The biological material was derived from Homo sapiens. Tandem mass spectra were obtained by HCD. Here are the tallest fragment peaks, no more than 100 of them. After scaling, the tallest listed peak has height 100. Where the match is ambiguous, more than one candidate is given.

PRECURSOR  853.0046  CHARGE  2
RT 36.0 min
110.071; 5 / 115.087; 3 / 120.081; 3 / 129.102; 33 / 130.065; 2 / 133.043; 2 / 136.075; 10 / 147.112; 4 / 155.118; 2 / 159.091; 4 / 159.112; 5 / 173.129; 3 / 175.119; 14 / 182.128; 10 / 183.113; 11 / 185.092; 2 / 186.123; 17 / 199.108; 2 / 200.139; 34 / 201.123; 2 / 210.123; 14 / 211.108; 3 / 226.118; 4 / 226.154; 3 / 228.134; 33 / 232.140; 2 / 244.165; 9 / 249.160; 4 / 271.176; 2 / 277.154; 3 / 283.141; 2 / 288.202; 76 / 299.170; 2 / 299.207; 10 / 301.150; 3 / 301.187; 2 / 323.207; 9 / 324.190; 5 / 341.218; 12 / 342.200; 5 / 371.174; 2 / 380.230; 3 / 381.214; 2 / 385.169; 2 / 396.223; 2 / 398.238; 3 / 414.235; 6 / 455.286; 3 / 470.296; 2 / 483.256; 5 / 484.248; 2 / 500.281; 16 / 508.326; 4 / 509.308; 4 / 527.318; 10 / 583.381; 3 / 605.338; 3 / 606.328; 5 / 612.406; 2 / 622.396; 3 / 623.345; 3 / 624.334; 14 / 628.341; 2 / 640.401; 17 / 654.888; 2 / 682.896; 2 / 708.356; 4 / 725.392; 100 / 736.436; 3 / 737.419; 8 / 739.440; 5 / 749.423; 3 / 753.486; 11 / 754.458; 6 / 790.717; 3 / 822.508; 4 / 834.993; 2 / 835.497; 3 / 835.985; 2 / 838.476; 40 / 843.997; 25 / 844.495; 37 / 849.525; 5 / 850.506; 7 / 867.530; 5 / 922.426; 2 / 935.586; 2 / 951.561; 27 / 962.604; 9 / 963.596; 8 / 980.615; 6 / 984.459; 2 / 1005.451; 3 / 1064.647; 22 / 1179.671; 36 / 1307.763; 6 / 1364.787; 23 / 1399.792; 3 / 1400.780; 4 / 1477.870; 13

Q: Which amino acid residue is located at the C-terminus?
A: Arginine [R].

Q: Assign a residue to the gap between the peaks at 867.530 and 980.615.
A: The gap comes to 113.085. The residue that fits is leucine or isoleucine (L/I), residue mass 113.084.

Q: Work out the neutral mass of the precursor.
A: Subtract 1.00728 from the m/z and multiply the result by 2: 1703.995 Da.

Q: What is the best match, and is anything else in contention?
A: QVLGKDLLLPQPDLR
Probability correct: 0.99
Runners-up: nothing close

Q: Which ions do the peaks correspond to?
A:
m/z 175.12: y1
m/z 186.12: internal GK
m/z 200.14: a2
m/z 210.12: b2-H2O
m/z 211.11: b2-NH3
m/z 226.12: internal PQ
m/z 228.13: b2
m/z 271.18: y2-NH3
m/z 288.20: y2
m/z 299.21: internal LGK
m/z 301.15: internal GKD
m/z 323.21: b3-H2O
m/z 324.19: b3-NH3
m/z 341.22: b3
m/z 342.20: internal DLL
m/z 380.23: b4-H2O
m/z 381.21: b4-NH3
m/z 398.24: b4
m/z 414.24: internal LGKD
m/z 455.29: internal DLLL
m/z 470.30: internal KDLL
m/z 483.26: y4-NH3
m/z 500.28: y4
m/z 508.33: b5-H2O
m/z 509.31: b5-NH3
m/z 623.35: b6-H2O
m/z 624.33: b6-NH3
m/z 628.34: y5
m/z 682.90: y12++
m/z 725.39: y6
m/z 736.44: b7-H2O
m/z 737.42: b7-NH3
m/z 739.44: y13++
m/z 838.48: y7
m/z 844.00: precursor-H2O++
m/z 844.50: precursor-NH3++
m/z 849.53: b8-H2O
m/z 850.51: b8-NH3
m/z 867.53: b8
m/z 951.56: y8
m/z 962.60: b9-H2O
m/z 980.62: b9
m/z 1064.65: y9
m/z 1179.67: y10
m/z 1307.76: y11
m/z 1364.79: y12
m/z 1399.79: b13-H2O
m/z 1400.78: b13-NH3
m/z 1477.87: y13